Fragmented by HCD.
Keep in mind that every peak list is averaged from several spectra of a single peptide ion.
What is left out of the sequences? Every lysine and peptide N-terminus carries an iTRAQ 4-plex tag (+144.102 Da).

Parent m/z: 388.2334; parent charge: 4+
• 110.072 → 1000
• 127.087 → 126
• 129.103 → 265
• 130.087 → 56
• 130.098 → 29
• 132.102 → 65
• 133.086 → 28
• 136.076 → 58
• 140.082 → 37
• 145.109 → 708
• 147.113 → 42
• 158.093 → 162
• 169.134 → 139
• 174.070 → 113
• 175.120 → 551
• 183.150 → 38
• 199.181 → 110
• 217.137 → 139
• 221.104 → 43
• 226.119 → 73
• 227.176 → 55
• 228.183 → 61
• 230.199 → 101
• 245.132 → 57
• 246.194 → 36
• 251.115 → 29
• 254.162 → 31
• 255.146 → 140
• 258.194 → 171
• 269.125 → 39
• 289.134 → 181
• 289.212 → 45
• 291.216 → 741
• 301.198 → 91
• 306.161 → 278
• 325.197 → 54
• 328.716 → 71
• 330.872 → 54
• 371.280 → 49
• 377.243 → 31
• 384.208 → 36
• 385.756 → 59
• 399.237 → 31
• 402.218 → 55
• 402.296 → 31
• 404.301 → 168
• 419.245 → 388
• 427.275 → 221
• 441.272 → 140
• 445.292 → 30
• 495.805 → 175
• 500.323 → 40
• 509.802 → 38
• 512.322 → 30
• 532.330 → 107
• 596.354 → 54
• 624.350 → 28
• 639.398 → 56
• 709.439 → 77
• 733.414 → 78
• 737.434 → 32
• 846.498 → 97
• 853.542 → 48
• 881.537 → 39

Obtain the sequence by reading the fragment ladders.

Given a precursor m/z of 388.2334 and a charge of 4+, the neutral mass equals 1548.904 Da.

y series, reading in from the C-terminus, initial value water plus a proton (19.018):
y1 175.120: +156.102 = R
y2 306.161: +131.041 = M
y3 419.245: +113.084 = L/I
y4 532.330: +113.085 = L/I
Step from the final y ion to the whole peptide (MH+): 1017.58 = residues left unassigned

Take a proton (1.007) as the start and read the b series from the N-terminus:
b1 258.194: +257.187 = L/I with the terminal +144.10
b2 371.280: +113.086 = L/I
b3 500.323: +129.043 = E
b(n) 881.537: +381.214 = residues left unassigned

The complement of y 532.330 lies 137.05 from b 881.537: H

Sequence with mass gaps: LLE<gap 381.214>HLLMR. Mass does not tell L from I, so L stands for either.

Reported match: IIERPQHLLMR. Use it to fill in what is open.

RPQ weighs 381.212, for the gap of 381.214.
Calculated mass 1548.904 Da; observed 1548.904 Da.

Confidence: 99%
Ion assignments: Imm-H 110.072 | whole tag 145.109 | y1-NH3 158.093 | y1 175.120 | internal LL-CO 199.181 | internal LM-CO 217.137 | internal PQ 226.119 | internal LL 227.176 | a1 230.199 | internal LM 245.132 | internal RP 254.162 | b1 258.194 | y2-NH3 289.134 | y2 306.161 | b4(2+) 328.716 | b2 371.280 | b5(2+) 377.243 | internal IER 399.237 | y3-NH3 402.218 | y3 419.245 | b6(2+) 441.272 | b3 500.323 | b7(2+) 509.802 | y4 532.330 | b4-NH3 639.398 | a6 853.542 | b6 881.537